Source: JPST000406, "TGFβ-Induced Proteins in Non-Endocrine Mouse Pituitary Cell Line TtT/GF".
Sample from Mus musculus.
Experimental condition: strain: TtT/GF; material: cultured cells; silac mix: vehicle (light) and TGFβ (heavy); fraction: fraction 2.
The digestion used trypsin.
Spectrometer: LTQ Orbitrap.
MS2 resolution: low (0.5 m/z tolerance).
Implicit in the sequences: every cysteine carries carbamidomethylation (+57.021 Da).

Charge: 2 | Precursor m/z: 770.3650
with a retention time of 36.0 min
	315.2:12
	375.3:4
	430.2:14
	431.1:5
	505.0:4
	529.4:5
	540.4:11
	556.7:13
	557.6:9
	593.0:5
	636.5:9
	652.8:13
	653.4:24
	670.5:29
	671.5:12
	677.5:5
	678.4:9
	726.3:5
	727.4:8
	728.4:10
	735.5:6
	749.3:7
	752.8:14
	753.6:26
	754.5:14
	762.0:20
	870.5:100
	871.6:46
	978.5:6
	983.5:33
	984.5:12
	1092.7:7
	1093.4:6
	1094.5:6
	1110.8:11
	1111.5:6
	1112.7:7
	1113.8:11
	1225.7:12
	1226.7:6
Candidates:
  GQNQELPEDVDPAK (almost certain)
Formula: C64H102N18O26
Precursor error: -3.8 ppm
Matched intensity: 66%
Protein match: Advillin (Avil, O88398)
Neutral mass: 1538.715 Da
Annotated peaks:
	315.2:12 [y3]
	375.3:4 [?]
	430.2:14 [y4]
	431.1:5 [y4 isotope]
	505.0:4 [?]
	529.4:5 [?]
	540.4:11 [b5-NH3]
	556.7:13 [y10 2+]
	557.6:9 [?]
	593.0:5 [?]
	636.5:9 [?]
	652.8:13 [?]
	653.4:24 [b6-NH3]
	670.5:29 [b6]
	671.5:12 [b6 isotope]
	677.5:5 [?]
	678.4:9 [?]
	726.3:5 [?]
	727.4:8 [?]
	728.4:10 [?]
	735.5:6 [?]
	749.3:7 [b7-H2O]
	752.8:14 [?]
	753.6:26 [?]
	754.5:14 [?]
	762.0:20 [?]
	870.5:100 [y8]
	871.6:46 [y8 isotope]
	978.5:6 [?]
	983.5:33 [y9]
	984.5:12 [y9 isotope]
	1092.7:7 [b10-H2O]
	1093.4:6 [b10-NH3]
	1094.5:6 [y10-H2O]
	1110.8:11 [b10]
	1111.5:6 [?]
	1112.7:7 [y10]
	1113.8:11 [?]
	1225.7:12 [b11]
	1226.7:6 [b11 isotope]